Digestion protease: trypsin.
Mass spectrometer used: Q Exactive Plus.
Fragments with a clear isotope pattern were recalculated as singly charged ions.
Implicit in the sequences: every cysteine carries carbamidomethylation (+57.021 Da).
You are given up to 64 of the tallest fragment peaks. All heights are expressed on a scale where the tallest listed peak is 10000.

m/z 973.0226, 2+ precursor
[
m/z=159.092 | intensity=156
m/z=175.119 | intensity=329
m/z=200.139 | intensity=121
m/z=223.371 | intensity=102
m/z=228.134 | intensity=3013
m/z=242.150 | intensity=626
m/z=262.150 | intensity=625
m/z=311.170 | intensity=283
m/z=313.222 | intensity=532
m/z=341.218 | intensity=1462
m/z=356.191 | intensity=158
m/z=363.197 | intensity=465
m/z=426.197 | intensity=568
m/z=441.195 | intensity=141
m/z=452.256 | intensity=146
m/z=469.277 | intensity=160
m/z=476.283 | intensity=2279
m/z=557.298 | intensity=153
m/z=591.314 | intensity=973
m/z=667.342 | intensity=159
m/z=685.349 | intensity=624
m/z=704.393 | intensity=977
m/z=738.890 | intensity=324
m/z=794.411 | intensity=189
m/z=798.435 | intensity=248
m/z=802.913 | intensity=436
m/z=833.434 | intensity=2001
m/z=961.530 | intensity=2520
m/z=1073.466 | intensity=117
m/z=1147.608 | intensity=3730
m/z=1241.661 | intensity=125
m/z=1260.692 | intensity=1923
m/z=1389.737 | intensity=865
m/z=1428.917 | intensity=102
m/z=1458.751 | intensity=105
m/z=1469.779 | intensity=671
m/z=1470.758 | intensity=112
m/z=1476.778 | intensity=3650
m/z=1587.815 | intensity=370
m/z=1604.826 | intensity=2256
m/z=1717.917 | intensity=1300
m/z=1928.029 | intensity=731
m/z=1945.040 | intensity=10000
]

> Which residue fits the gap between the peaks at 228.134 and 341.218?
The peaks are 113.084 apart, matching leucine or isoleucine (L/I) with residue mass 113.084.

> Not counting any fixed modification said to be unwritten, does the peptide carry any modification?
No modification to report.

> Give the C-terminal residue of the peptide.
Arginine, symbol R.

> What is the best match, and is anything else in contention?
1. GGILQSELWKELDLTSR (99%)

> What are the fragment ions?
159.092 immonium W; 175.119 y1; 200.139 a3; 228.134 b3; 242.150 internal LQ; 262.150 y2; 313.222 a4; 341.218 b4; 363.197 y3; 452.256 b5-NH3; 469.277 b5; 476.283 y4; 591.314 y5; 667.342 b7-H2O; 685.349 b7; 704.393 y6; 738.890 y12²⁺; 794.411 y13-NH3²⁺; 798.435 b8; 802.913 y13²⁺; 833.434 y7; 961.530 y8; 1147.608 y9; 1241.661 b11; 1260.692 y10; 1389.737 y11; 1458.751 y12-H2O; 1476.778 y12; 1587.815 y13-NH3; 1604.826 y13; 1717.917 y14; 1945.040 parent

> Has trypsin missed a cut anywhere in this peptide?
The count is 1, after K10.

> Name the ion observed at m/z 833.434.
What appears at m/z 833.434 is y7, namely the last 7 residues (ELDLTSR), charge 1+.

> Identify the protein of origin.
Putative RNA polymerase subunit, Rpc34-like (NVIE_1757, A0A060HKH7), residues 25 to 41.

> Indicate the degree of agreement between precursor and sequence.
Error in ppm: -0.5 (calculated m/z 973.0231).